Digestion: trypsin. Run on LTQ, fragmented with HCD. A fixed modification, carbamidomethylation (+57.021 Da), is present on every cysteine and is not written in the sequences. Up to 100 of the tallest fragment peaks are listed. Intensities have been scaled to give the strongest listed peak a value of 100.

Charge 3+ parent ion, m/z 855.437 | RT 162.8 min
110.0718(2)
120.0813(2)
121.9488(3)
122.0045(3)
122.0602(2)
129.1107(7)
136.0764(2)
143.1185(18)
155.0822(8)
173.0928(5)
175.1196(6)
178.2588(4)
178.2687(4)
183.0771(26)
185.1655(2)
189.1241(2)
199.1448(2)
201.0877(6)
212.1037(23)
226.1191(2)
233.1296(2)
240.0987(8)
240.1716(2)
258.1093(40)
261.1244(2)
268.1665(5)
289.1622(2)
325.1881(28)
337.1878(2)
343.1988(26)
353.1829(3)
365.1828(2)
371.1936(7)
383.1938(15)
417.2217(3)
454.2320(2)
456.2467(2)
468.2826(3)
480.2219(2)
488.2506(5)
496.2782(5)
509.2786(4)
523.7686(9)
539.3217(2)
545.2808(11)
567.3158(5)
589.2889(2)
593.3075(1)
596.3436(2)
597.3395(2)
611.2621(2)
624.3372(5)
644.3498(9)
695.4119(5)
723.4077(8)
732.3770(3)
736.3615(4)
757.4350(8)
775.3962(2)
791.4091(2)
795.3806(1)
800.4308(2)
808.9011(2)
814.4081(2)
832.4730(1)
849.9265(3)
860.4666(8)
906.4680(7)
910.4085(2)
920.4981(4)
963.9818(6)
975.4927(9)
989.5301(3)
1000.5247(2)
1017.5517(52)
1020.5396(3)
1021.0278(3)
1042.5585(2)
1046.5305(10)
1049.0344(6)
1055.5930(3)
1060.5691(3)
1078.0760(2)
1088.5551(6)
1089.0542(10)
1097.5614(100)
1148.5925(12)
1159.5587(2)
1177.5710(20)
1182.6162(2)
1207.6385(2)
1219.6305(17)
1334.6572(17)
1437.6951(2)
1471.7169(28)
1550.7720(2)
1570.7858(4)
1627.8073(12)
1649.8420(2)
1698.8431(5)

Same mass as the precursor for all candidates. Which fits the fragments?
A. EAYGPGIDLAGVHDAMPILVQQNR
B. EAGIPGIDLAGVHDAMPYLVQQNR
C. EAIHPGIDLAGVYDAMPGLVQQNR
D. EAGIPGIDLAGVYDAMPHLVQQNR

B, namely EAGIPGIDLAGVHDAMPYLVQQNR. Matches among the b and y ions: 8 for A, 27 for B, 12 for C and 23 for D.

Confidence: confident
Fragment matches: 175.1196 y1 | 289.1622 y2 | 417.2217 y3 | 545.2808 y4 | 644.3498 y5 | 757.4350 y6 | 920.4981 y7 | 1017.5517 y8 | 509.2786 y8²⁺ | 1148.5925 y9 | 1219.6305 y10 | 1334.6572 y11 | 1471.7169 y12 | 736.3615 y12²⁺ | 1570.7858 y13 | 1627.8073 y14 | 814.4081 y14²⁺ | 1698.8431 y15 | 849.9265 y15²⁺ | 906.4680 y16²⁺ | 963.9818 y17²⁺ | 1049.0344 y19²⁺ | 1097.5614 y20²⁺ | 1182.6162 y22²⁺ | 201.0877 b2 | 258.1093 b3 | 371.1936 b4 | 1000.5247 y8-NH3 | 1088.5551 y20-H2O²⁺ | 1089.0542 y20-NH3²⁺ | 183.0771 b2-H2O | 240.0987 b3-H2O | 353.1829 b4-H2O | 173.0928 a2 | 343.1988 a4 | 155.0822 internal-PG | 233.1296 internal-PY-CO | 261.1244 internal-PY | 268.1665 internal-GIP | 325.1881 internal-GIPG | 383.1938 internal-PGID | 496.2782 internal-PGIDL | 567.3158 internal-PGIDLA | 110.0718 immonium H | 136.0764 immonium Y